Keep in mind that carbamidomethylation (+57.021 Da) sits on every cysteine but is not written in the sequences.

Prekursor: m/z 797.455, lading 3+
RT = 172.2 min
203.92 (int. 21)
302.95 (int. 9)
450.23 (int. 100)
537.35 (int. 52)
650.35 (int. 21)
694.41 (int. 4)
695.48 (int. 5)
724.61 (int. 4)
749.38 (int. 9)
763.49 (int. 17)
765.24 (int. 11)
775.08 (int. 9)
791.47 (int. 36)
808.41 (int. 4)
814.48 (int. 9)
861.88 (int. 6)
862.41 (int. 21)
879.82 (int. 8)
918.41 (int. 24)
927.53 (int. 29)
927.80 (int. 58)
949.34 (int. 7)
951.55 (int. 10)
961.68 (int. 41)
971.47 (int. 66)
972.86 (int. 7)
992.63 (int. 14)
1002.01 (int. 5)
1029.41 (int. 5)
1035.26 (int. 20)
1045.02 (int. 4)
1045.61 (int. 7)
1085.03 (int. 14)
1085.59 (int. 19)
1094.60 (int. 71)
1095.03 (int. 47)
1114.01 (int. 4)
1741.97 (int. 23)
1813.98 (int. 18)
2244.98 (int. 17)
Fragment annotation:
m/z 203.92: y2
m/z 302.95: y3
m/z 450.23: y4
m/z 537.35: y5
m/z 650.35: y6
m/z 763.49: y7
m/z 765.24: y15++
m/z 791.47: parent-H2O+++
m/z 814.48: b16++
m/z 861.88: b17-H2O++
m/z 862.41: b8
m/z 879.82: y17++
m/z 918.41: b18-H2O++
m/z 927.80: b18++
m/z 951.55: y19++
m/z 971.47: b19++
m/z 1045.02: b20++
m/z 1085.03: b21-H2O++
m/z 1094.60: b21++
Rank 1: IFEVSGTKPGQELGLALLSFVGK
Match confidence: fairly high, 90%
Modified residues: none
Molecular formula: C111H180N26O32
Intensity explained: 65%
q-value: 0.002
Species: Desulfobacula toluolica
Precursor neutral mass: 2389.343 Da
Order not fixed by the main ion series: I1-V4, S5-G6, T7-K8, P9-A16, G22-K23

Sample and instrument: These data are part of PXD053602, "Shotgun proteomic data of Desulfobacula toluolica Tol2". The sample analysed here came from Desulfobacula toluolica Tol2. Conditions of this sample: strain: Tol2; material: cells. Protease for the digest: trypsin. The mass spectrometer was Bruker Daltonics amaZon series. Fragments were measured at unit resolution, so match them within 0.5 m/z.